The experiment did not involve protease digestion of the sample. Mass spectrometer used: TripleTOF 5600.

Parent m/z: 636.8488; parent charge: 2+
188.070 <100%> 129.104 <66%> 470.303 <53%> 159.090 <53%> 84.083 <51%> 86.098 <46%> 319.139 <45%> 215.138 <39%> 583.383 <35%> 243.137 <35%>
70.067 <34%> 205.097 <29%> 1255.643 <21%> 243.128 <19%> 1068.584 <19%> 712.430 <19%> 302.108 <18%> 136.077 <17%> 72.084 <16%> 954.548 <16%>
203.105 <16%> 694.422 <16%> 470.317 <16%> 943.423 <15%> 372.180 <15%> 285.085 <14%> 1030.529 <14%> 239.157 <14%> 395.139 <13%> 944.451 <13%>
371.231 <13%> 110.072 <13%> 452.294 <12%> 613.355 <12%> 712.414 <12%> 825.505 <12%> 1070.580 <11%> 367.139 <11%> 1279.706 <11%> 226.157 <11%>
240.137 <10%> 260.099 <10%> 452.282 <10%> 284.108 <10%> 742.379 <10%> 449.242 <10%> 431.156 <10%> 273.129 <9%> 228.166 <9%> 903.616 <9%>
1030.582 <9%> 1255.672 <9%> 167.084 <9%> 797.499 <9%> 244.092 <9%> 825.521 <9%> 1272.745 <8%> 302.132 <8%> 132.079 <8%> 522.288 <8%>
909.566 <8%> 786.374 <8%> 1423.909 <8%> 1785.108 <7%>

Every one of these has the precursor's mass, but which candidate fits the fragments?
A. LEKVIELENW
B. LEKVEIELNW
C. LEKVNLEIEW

Answer: A
Match counts for b and y ions: 10 for A, 8 for B and 5 for C.

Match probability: 0.99
Assigned peaks:
ion	m/z
imm L/I	86.10
imm W	159.09
y1	205.10
a2	215.14
b2	243.14
y2-NH3	302.11
y2	319.14
b3	371.23
ELE internal	372.18
y3-NH3	431.16
b4-H2O	452.28
b4	470.30
b5	583.38
b6-H2O	694.42
b6	712.43
y6-NH3	786.37
b7	825.51
b8	954.55
b9	1068.58